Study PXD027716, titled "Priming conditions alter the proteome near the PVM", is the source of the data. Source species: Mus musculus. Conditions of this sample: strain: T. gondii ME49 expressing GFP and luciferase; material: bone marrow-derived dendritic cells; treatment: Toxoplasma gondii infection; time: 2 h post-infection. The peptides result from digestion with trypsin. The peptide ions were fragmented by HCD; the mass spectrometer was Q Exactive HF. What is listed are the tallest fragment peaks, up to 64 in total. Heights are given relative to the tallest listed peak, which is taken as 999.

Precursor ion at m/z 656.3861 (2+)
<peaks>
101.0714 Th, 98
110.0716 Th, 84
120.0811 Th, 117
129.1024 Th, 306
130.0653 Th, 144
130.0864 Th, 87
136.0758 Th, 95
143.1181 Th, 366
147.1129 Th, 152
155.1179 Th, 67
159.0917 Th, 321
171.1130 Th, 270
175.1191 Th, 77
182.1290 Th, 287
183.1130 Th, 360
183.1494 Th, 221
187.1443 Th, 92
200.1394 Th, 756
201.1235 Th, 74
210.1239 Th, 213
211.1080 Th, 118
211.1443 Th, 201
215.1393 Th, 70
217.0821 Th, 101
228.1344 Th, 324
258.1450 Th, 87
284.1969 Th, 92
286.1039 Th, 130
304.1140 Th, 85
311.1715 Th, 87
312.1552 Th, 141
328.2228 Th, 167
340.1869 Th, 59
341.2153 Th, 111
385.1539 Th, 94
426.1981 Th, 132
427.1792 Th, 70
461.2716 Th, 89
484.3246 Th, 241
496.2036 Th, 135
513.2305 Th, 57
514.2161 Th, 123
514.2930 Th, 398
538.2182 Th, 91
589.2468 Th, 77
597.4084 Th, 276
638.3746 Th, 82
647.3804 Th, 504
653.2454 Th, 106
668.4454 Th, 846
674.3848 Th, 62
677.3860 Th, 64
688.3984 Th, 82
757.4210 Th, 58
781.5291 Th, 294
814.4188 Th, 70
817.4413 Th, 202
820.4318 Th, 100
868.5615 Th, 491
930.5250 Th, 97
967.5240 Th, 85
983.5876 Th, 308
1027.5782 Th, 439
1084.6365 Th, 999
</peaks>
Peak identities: 101.0714 a1; 183.1130 int. VT-H2O; 183.1494 int. PL-CO; 200.1394 a2; 201.1235 int. VT; 210.1239 b2-H2O; 211.1080 b2-NH3; 211.1443 int. PL; 217.0821 int. TD; 228.1344 b2; 286.1039 int. TDS-H2O; 304.1140 int. TDS; 311.1715 b3-H2O; 312.1552 b3-NH3; 328.2228 y3; 426.1981 b4-H2O; 427.1792 b4-NH3; 484.3246 y4; 513.2305 b5-H2O; 514.2161 b5-NH3; 597.4084 y5; 647.3804 p-H2O++; 668.4454 y6; 781.5291 y7; 868.5615 y8; 967.5240 b9-NH3; 983.5876 y9; 1084.6365 y10
Proposed peptide: QVTDSIALRPLV, 99%
Molecular formula: C58H102N16O18; Theoretical neutral mass: 1310.7558 Da; Error: +1.4 ppm; Share of listed intensity explained: 59%; Backbone bonds with an ion: 8 of 11; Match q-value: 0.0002; Organism: Mus musculus; Order not shown by the fragments: Q1-V2, P10-V12